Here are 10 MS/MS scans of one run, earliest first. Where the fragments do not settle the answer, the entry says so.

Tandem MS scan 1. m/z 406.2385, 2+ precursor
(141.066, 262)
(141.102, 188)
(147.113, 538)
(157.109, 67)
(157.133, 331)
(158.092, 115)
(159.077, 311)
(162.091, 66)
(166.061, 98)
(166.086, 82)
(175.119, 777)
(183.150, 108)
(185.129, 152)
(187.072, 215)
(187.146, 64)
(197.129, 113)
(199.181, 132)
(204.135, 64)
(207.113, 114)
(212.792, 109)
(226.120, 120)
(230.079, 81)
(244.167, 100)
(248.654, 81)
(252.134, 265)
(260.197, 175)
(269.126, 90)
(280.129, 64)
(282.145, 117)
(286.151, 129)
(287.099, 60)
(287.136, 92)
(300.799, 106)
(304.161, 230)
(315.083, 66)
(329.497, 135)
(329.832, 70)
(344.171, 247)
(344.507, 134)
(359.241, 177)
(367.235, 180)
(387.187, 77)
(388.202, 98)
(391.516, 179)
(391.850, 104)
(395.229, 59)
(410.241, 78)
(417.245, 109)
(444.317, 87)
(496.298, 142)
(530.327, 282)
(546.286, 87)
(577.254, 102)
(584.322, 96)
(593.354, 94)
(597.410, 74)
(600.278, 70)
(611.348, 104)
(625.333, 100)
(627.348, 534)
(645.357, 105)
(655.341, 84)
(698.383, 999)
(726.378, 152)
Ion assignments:
* 175.119 = y1 +R
* 304.161 = y2 +E
* 417.245 = y3 +I
* 530.327 = y4 +L
* 627.348 = y5 +D[Dehydrated]
* 698.383 = y6 +A
* 185.129 = b2 +LA
* 282.145 = b3 +D[Dehydrated]
* 395.229 = b4 +L
* 157.109 = y1-H2O
* 158.092 = y1-NH3
* 286.151 = y2-H2O
* 287.136 = y2-NH3
* 157.133 = a2
* 367.235 = a4
Putative peptide: LAD[Dehydrated]LIER
ID confidence: 0.90
Calculated mass: 810.4600 Da

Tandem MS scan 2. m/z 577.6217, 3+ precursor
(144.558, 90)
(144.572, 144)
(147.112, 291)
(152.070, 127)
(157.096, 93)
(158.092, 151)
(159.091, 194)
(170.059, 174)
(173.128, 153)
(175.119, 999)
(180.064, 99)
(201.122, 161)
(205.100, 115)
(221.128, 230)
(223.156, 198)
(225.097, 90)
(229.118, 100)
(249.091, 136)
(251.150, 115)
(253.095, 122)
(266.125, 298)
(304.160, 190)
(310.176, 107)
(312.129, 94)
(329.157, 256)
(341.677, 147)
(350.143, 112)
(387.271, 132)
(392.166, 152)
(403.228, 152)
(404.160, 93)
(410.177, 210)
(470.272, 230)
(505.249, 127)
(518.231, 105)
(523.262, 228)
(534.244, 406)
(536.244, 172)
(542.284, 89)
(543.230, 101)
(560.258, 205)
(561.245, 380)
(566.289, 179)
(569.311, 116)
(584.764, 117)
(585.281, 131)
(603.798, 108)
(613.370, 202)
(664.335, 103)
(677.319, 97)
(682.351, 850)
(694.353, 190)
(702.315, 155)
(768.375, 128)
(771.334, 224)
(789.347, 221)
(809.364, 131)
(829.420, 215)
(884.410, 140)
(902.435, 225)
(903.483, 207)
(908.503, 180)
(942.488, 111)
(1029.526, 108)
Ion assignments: nothing assigned
Putative peptide: no peptide assigned

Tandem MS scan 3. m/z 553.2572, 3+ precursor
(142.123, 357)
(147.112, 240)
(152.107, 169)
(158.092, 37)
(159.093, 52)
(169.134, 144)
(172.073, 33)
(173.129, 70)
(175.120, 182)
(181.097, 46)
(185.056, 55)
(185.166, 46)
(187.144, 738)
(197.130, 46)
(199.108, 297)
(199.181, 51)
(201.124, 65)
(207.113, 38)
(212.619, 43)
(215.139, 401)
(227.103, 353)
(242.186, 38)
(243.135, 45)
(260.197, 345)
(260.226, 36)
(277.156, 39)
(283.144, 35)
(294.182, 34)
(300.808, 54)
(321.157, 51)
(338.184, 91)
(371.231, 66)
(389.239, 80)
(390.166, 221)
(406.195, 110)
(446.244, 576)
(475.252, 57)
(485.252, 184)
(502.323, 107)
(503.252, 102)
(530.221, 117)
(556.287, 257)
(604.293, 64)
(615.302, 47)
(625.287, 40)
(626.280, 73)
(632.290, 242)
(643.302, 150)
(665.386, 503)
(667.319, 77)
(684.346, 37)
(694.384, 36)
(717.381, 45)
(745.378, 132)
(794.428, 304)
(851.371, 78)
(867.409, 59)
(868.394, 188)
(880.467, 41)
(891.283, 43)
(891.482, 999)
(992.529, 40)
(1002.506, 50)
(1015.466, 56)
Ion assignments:
* 175.120 = y1 +R
* 338.184 = y2 +Y
* 485.252 = y3 +F
* 556.287 = y4 +A
* 684.346 = y5 +Q
* 868.394 = y7 +N[Ammonia-loss]S
* 1015.466 = y8 +F
* 530.221 = b5
* 643.302 = b6 +L
* 158.092 = y1-NH3
* 321.157 = y2-NH3
* 667.319 = y5-NH3
* 851.371 = y7-NH3
* 625.287 = b6-H2O
* 626.280 = b6-NH3
Putative peptide: DDKGNLFN[Ammonia-loss]SQAFYR
ID confidence: 0.70
Not ruled out: none of these (0.30)

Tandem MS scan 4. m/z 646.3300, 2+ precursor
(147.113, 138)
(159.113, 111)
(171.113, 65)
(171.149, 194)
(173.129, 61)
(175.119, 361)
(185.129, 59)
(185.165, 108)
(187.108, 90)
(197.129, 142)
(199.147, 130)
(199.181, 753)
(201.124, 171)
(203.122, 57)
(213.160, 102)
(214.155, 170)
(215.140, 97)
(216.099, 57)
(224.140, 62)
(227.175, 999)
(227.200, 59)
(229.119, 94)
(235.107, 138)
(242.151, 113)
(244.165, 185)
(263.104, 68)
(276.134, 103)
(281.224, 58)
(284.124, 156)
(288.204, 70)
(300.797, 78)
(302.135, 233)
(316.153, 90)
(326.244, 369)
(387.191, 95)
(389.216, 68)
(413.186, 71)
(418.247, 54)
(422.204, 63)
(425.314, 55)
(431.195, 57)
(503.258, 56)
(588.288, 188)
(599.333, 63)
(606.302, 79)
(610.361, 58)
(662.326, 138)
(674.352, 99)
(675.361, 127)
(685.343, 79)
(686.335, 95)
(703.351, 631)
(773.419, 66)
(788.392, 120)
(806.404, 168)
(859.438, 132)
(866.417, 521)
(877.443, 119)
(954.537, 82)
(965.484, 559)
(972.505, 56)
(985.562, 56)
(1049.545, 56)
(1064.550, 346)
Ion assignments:
* 147.113 = y1 +K
* 422.204 = y3 +GW[Dioxidation]
* 806.404 = y7
* 877.443 = y8 +A
* 187.108 = b2 +VS
* 302.135 = b3 +D
* 503.258 = y4-H2O
* 788.392 = y7-H2O
* 859.438 = y8-H2O
* 588.288 = y11-NH3^2+
* 284.124 = b3-H2O
* 159.113 = a2
Putative peptide: VSDLAGLDVGW[Dioxidation]K
ID confidence: 0.85
Not ruled out: none of these (0.15)
Calculated mass: 1290.6456 Da

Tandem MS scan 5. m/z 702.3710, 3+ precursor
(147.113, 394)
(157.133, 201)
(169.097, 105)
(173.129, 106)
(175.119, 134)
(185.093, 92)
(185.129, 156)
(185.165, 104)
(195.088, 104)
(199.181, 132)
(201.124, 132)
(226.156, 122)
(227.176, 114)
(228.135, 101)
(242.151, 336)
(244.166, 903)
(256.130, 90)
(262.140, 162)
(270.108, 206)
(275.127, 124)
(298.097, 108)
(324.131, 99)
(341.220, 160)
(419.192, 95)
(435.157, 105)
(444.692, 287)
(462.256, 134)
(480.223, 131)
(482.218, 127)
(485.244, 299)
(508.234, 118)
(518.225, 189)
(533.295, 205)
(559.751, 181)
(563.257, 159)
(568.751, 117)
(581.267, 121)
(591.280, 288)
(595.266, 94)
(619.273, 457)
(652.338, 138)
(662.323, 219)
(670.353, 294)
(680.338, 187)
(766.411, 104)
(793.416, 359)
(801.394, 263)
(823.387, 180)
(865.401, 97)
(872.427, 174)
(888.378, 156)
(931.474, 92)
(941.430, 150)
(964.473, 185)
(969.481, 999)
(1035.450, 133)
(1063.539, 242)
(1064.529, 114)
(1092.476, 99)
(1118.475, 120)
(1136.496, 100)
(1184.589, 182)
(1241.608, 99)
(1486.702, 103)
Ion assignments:
* 147.113 = y1 +K
* 244.166 = y2 +P
* 766.411 = y6
* 1184.589 = y10
* 480.223 = b4
* 581.267 = b5 +T
* 680.338 = b6 +V
* 793.416 = b7 +L
* 670.353 = b12^2+
* 931.474 = b16^2+
* 226.156 = y2-H2O
* 563.257 = b5-H2O
* 662.323 = b6-H2O
* 652.338 = a6
* 256.130 = internal-PSA
* 419.192 = internal-PSAY
Putative peptide: [Carbamidomethyl]-GHEVTVLKPSAYFFLDPK
ID confidence: 0.25
Not ruled out: GHE[Carbamidomethyl]VTVLKPSAYFFLDPK (0.20); GH[Carbamidomethyl]EVTVLKPSAYFFLDPK (0.10); none of these (0.45)
The peaks do not settle the modification site.

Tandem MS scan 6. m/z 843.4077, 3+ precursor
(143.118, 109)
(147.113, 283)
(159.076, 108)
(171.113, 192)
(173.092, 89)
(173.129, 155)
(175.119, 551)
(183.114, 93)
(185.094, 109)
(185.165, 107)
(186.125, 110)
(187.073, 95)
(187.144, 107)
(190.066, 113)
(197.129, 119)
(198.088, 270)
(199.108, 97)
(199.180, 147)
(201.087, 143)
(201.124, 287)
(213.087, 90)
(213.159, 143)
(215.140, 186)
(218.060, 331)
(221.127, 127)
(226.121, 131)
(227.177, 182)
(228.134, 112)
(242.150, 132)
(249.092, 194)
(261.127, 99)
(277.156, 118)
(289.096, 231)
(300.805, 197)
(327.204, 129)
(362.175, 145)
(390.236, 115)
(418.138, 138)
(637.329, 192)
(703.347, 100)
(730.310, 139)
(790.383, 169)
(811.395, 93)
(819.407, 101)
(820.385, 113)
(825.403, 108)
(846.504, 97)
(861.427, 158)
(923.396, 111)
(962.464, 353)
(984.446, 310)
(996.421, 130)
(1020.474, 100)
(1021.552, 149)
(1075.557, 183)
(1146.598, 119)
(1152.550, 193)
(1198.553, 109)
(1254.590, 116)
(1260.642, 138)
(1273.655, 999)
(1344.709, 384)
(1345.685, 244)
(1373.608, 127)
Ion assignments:
* 175.119 = y1 +R
* 703.347 = y5
* 790.383 = y6 +S
* 861.427 = y7 +A
* 962.464 = y8 +T
* 1075.557 = y9 +L
* 1273.655 = y11 +PT
* 637.329 = y11^2+
* 1344.709 = y12 +A
* 218.060 = b2 +GC[Carbamidomethyl]
* 289.096 = b3 +A
* 418.138 = b4 +E
* 190.066 = a2
* 362.175 = internal-TM[Oxidation]I
* 390.236 = internal-IYL
Putative peptide: GC[Carbamidomethyl]AEQTM[Oxidation]IYLAPTLTASHYLDR selected as M+1
ID confidence: 0.99
Calculated mass: 2526.1883 Da

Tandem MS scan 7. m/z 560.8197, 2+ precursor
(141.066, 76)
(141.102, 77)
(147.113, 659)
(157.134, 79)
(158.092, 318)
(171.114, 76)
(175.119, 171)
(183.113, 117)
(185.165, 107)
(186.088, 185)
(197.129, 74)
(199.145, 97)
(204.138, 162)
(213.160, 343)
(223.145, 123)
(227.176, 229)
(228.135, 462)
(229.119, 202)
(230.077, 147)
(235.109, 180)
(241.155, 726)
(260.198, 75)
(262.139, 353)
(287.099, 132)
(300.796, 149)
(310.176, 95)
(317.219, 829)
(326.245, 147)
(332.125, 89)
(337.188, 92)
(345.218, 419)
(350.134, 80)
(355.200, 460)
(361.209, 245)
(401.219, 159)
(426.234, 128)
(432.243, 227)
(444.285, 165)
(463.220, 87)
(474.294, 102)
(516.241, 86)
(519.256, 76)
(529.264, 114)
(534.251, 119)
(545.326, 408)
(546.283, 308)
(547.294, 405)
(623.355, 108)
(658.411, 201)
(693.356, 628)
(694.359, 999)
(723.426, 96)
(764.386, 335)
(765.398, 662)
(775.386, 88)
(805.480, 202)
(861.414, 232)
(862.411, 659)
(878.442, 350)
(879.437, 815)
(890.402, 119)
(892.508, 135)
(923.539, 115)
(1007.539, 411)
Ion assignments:
* 147.113 = y1 +K
* 262.139 = y2 +D
* 361.209 = y3 +V
* 474.294 = y4 +L
* 545.326 = y5 +A
* 658.411 = y6 +I
* 805.480 = y7 +F
* 892.508 = y8 +S
* 1007.539 = y9 +N[Deamidated]
* 229.119 = b2 +LN[Deamidated]
* 463.220 = b4 +SF
Putative peptide: LN[Deamidated]SFIALVDK
ID confidence: 0.90
Calculated mass: 1119.6176 Da

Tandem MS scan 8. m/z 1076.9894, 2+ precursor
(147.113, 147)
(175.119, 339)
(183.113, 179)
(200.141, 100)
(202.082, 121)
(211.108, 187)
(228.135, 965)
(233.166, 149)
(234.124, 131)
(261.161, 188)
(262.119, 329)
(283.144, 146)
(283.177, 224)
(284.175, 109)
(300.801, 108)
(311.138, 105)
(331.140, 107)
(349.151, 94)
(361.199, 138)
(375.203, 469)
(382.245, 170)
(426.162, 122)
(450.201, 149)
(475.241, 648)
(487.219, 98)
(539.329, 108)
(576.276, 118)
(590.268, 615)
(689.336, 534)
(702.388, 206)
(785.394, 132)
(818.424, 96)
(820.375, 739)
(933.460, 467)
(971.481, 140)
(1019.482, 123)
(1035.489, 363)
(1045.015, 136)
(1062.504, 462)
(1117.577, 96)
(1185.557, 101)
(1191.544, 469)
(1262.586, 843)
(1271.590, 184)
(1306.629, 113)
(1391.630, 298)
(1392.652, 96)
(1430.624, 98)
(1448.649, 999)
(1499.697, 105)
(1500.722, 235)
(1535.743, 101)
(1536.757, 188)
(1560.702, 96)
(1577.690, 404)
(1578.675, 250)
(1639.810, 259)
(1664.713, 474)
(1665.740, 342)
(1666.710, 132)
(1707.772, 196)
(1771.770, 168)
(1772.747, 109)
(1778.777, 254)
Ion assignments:
* 175.119 = y1 +R
* 361.199 = y2 +W
* 475.241 = y3 +N
* 590.268 = y4 +D
* 689.336 = y5 +V
* 820.375 = y6 +M
* 933.460 = y7 +L
* 1062.504 = y8 +E
* 1191.544 = y9 +E
* 1262.586 = y10 +A
* 1391.630 = y11 +E
* 1448.649 = y12 +G
* 1577.690 = y13 +E
* 1664.713 = y14 +S
* 1778.777 = y15 +N
* 228.135 = b2 +LN
* 375.203 = b3 +F
* 576.276 = b5 +NS
* 1430.624 = y12-H2O
* 211.108 = b2-NH3
* 200.141 = a2
* 202.082 = internal-NS
* 234.124 = internal-NF-CO
* 262.119 = internal-NF
* 331.140 = internal-FNS-H2O
* 349.151 = internal-FNS
Putative peptide: LNFNSEGEAEELMVDNWR
ID confidence: 0.99
Calculated mass: 2151.9531 Da

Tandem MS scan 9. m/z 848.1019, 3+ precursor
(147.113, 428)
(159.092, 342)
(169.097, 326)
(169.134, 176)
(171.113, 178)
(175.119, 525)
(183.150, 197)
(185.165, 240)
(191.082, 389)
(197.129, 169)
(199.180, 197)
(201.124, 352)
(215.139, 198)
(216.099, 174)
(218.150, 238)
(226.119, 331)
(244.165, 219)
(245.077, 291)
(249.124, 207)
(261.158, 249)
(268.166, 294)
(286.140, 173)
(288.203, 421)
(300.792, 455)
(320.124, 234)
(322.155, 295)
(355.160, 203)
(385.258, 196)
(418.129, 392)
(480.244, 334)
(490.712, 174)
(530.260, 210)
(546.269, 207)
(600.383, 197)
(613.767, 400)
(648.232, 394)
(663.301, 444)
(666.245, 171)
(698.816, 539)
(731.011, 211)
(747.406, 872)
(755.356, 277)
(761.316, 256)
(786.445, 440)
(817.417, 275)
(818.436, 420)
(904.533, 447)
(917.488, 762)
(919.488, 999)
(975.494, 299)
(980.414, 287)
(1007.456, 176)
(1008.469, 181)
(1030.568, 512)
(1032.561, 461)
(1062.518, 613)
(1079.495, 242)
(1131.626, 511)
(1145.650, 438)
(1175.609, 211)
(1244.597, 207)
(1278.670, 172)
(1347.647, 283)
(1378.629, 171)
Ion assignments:
* 147.113 = y1 +K
* 218.150 = y2 +A
* 480.244 = y4 +FD
* 747.406 = y7 +PAV
* 818.436 = y8 +A
* 919.488 = y9 +T
* 1032.561 = y10 +I
* 1145.650 = y11 +L
* 286.140 = b3 +GDL
* 980.414 = b9
* 490.712 = b9^2+
* 1079.495 = b10 +V
* 613.767 = b11^2+ +M[Oxidation]
* 663.301 = b12^2+ +V
* 698.816 = b13^2+ +A
* 755.356 = b14^2+ +L
* 201.124 = y2-NH3
* 355.160 = b4-H2O
* 1378.629 = b13-H2O
* 268.166 = internal-PAV
* 530.260 = internal-PAVFD
Putative peptide: GDLSGHFEHVM[Oxidation]VALITAPAVFDAK selected as M+1
ID confidence: 0.99
Calculated mass: 2540.2733 Da

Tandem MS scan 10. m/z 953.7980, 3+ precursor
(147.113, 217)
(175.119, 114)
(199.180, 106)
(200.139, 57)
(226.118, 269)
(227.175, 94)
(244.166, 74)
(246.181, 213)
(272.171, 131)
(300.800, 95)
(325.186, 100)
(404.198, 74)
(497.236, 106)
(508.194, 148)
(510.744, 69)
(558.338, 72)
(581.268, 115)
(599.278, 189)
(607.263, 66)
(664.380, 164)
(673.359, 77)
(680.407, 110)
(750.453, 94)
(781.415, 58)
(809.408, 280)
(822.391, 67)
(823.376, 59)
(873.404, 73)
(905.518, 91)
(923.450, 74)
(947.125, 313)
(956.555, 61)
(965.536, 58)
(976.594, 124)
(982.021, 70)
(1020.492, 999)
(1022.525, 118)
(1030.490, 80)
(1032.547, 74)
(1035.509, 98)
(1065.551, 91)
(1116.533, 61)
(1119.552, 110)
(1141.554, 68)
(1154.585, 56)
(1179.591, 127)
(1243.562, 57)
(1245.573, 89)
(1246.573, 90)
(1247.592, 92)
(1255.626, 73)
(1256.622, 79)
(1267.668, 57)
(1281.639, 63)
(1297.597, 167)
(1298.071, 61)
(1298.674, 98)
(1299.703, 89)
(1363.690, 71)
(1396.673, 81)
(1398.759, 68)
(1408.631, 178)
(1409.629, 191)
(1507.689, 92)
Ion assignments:
* 175.119 = y1 +R
* 272.171 = y2 +P
* 822.391 = y6
* 923.450 = y7 +T
* 1020.492 = y8 +P
* 510.744 = y8^2+
* 1119.552 = y9 +V
* 599.278 = b6
* 809.408 = b8 +PL
* 1035.509 = b10 +PE
* 1281.639 = b12 +FV
* 1396.673 = b13 +D
* 581.268 = b6-H2O
* 781.415 = a8
* 325.186 = internal-QVP
Putative peptide: HSSSSLPLPEFVDNTQVPTYC[Carbamidomethyl]LNPR selected as M+1
ID confidence: 0.85
Not ruled out: none of these (0.15)
Calculated mass: 2857.3705 Da

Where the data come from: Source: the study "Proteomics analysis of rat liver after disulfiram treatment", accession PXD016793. Sample from Rattus norvegicus. Recorded for this sample: strain: Sprague-Dawley; material: liver; treatment: disulfiram; dose: 100 mg/kg body weight; medium: standard diet; time: 12 weeks. Enzyme used for proteolysis: trypsin. Recorded with HCD fragmentation (instrument: Q Exactive).